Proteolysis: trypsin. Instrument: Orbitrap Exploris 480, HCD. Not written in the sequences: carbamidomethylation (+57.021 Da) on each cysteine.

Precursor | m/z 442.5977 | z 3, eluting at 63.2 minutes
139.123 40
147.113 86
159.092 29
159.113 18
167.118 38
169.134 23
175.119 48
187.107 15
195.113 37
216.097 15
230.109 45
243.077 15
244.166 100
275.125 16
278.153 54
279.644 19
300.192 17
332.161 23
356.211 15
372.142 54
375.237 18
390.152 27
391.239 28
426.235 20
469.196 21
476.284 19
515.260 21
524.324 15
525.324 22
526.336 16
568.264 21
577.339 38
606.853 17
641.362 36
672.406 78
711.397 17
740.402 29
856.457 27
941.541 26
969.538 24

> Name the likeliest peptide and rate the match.
#1 ILREELSQIPK 0.98

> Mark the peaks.
| m/z | ion |
|---|---|
| 147.11 | y1 |
| 244.17 | y2 |
| 426.24 | internal SQIP |
| 606.85 | y10(2+) |
| 641.36 | b5 |
| 941.54 | a8 |
| 969.54 | b8 |

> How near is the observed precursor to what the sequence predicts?
A theoretical m/z of 442.5978 puts the error at -0.1 ppm.

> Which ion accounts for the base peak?
The m/z 244.166 peak is y2, meaning the last 2 residues (PK), charge 1+.